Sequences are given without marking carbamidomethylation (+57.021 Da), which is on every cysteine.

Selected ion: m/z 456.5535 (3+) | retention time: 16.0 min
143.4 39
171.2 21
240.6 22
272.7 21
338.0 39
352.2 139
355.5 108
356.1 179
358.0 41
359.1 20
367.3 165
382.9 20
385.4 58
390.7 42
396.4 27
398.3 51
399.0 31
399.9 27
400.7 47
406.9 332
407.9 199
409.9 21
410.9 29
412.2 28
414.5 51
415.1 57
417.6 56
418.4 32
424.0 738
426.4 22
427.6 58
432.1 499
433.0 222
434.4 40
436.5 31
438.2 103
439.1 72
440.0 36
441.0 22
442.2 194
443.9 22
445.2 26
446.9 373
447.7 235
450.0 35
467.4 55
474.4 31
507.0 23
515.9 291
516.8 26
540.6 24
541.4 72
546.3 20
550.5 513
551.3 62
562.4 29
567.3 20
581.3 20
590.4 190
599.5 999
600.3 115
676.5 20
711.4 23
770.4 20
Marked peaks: 474.4: y4; 352.2: y6^2+ +TK; 467.4: y8^2+ +TE; 515.9: y9^2+ +P; 599.5: y10^2+ +S[Phospho]; 171.2: b2 +AV; 338.0: b3 +S[Phospho]; 550.5: y10-98^2+; 590.4: y10-18^2+; 438.2: b5-98; 567.3: b6-98; 562.4: b11-98^2+; 424.0: p-98^3+
Rank 1: AVS[Phospho]PTETKPTEK
Confidence: 95%
Modifications: phosphorylation on S3
Molecular formula: C55H95N14O24P
Calculated monoisotopic mass: 1366.6381 Da
Precursor mass error: +0.4 ppm
Explained intensity: 44%
From protein: Titin (Ttn, A2ASS6)
Protein positions: 34486-34497
Neutral mass: 1366.639 Da
Residues whose order the peaks leave open: A1-V2, T5-E6, T7-K8, P9-K12

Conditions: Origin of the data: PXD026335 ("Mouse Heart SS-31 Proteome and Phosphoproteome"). The sample was taken from Mus musculus. Sample conditions: material: heart; extract: phosphopeptide enrichment (Fe-IMAC); method: LTQ Orbitrap Velos, CID ion trap MS/MS. enzyme=trypsin. MS/MS fragmentation: CID. Expect fragment mass errors of up to 0.5 m/z.